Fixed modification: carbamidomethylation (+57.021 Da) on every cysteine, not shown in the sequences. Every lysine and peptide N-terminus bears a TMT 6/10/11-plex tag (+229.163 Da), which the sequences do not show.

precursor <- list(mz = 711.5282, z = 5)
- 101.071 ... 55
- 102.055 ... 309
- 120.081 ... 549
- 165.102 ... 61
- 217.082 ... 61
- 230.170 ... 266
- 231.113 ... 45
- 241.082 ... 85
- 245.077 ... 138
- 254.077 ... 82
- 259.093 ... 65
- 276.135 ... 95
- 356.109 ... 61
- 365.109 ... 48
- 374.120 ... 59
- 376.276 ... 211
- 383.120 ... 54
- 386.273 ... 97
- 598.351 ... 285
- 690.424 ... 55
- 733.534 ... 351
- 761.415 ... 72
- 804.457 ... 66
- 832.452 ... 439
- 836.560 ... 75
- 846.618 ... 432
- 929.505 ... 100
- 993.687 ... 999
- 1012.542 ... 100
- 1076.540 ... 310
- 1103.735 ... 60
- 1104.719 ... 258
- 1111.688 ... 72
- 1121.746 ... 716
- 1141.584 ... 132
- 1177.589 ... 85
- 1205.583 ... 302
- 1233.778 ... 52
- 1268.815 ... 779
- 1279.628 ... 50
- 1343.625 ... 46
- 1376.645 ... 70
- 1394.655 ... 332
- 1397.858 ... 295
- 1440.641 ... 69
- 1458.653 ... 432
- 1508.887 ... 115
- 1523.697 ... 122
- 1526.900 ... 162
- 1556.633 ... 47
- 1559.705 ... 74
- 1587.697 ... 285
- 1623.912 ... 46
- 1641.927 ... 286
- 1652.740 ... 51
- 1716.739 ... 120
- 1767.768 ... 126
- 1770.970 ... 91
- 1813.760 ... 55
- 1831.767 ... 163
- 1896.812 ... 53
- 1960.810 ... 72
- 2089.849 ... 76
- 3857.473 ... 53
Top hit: RPDYAPM(+15.99)ES(+79.97)S(+79.97)DEEDEEFQFIKK
Estimated probability: 0.99
Could also be: none
Chemical formula: C141[13C]12H234N31[15N]3O56P2S | Theoretical neutral mass: 3552.6018 Da | Error: +0.8 ppm | Share of listed intensity explained: 75% | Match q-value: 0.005 | Taxon: Homo sapiens
Peak annotations: 101.071 = imm Q, 102.055 = imm E, 120.081 = imm F, 217.082 = int(DE-CO), 230.170 = intact tag, 241.082 = int(EE-H2O), 245.077 = int(DE), 259.093 = int(EE), 276.135 = int(FQ), 356.109 = int(DEE-H2O), 374.120 = int(DEE), 376.276 = y(1), 386.273 = b(1), 598.351 = b(3), 690.424 = y(7)-H2O++, 733.534 = y(2), 761.415 = b(4), 804.457 = a(5), 832.452 = b(5), 846.618 = y(3), 929.505 = b(6), 993.687 = y(4), 1012.542 = b(7)-CH4SO, 1076.540 = b(7), 1104.719 = y(5)-NH3, 1121.746 = y(5), 1141.584 = b(8)-CH4SO, 1177.589 = a(8), 1205.583 = b(8), 1268.815 = y(6), 1397.858 = y(7), 1508.887 = y(8)-H2O, 1526.900 = y(8), 1556.633 = b(11)-H3PO4, 1623.912 = y(9)-H2O, 1641.927 = y(9), 1770.970 = y(10)

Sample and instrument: Source species: Homo sapiens. The sample: strain: SPC2 induced pluripotent stem cell line; material: iPSC-derived alveolar epithelial type 2 cells; time: day 113 of differentiation; medium: CK+DCI medium, 3D Matrigel alveolospheres. Peptides were produced with trypsin as the protease. MS/MS acquired on Q Exactive HF-X. Note that fragments of known charge are reported as if singly charged.